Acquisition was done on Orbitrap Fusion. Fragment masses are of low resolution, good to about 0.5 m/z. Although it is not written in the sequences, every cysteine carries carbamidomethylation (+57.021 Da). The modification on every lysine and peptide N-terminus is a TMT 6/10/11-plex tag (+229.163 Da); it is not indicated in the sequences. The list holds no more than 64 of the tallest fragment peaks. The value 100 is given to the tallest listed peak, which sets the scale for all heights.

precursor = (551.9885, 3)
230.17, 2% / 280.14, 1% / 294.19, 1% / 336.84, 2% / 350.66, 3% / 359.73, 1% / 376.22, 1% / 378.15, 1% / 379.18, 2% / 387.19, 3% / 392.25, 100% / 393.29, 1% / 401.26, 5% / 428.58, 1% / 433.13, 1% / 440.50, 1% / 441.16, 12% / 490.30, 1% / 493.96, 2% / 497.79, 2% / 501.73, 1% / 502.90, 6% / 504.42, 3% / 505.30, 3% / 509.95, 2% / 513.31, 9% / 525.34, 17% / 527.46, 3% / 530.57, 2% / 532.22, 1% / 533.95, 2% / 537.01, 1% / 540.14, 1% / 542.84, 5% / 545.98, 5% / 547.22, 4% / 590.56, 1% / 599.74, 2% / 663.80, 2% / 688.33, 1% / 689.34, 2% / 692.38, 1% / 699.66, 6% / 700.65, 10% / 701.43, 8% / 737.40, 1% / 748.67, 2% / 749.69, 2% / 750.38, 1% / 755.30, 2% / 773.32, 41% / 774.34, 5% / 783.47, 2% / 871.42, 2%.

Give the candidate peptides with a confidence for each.
KLT[Phospho]PEGNK
Probability correct: 99%

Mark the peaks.
b2^2 (350.66); y5^2 (387.19); b3-H3PO4^2 (392.25); b3^2 or b4-H3PO4^2 (441.16); b5-H3PO4^2 (505.30); y7-H2O^2 (525.34); b6-H3PO4^2 (533.95); b2 (700.65); y5 (773.32); y5+i (774.34)

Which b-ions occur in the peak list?
b2.

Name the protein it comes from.
TBC1 domain family member 2B (TBC1D2B, Q9UPU7), residues 275 to 282.

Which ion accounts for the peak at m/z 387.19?
The peak at m/z 387.19 is y5^2: the last 5 residues (PEGNK), charge 2+.